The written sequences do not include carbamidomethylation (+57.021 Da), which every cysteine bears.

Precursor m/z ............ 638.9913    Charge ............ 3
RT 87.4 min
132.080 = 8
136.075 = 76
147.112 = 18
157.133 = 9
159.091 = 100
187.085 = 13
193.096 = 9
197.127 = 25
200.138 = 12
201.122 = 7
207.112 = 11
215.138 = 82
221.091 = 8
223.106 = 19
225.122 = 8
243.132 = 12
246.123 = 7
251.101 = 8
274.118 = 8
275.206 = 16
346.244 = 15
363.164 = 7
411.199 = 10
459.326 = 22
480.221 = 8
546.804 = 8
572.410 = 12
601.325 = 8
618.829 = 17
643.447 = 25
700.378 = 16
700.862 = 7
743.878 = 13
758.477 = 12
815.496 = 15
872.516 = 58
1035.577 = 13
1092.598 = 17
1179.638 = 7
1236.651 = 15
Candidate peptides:
#1 EIWSYGSGYGGN[Deamidated]AILAKK (0.99)
Modifications: deamidation on N12
Elemental formula: C88H131N21O27
Mass error: -0.1 ppm
Share of listed intensity explained: 84%
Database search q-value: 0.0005
Fragment annotation:
imm Y 136.075
y1 147.112
imm W 159.091
internal YG-28 193.096
internal AK 200.138
a2 215.138
internal YG 221.091
internal SY-28 223.106
b2-18 225.122
b2 243.132
internal WS-28 246.123
internal SY 251.101
internal WS 274.118
y2 275.206
y3 346.244
b3-18 411.199
y4 459.326
y11^2 546.804
y5 572.410
y13^2 618.829
y6 643.447
y15^2 743.878
y7 758.477
y8 815.496
y9 872.516
y10 1035.577
y11 1092.598
y12 1179.638
y13 1236.651

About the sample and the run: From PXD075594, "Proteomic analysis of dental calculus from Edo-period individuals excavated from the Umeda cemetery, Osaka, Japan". Palaeoproteomic analysis of dental calculus from premodern commoners buried in an urban cemetery, used to identify dietary proteins and assess the accessibility of food items. Calculus from each individual was extracted separately, and EDTA and pellet fractions were analysed by LC-MS/MS alongside bone collagen stable isotope analysis. The proteins had been digested by trypsin. Instrument: Q Exactive Plus; fragmentation: HCD.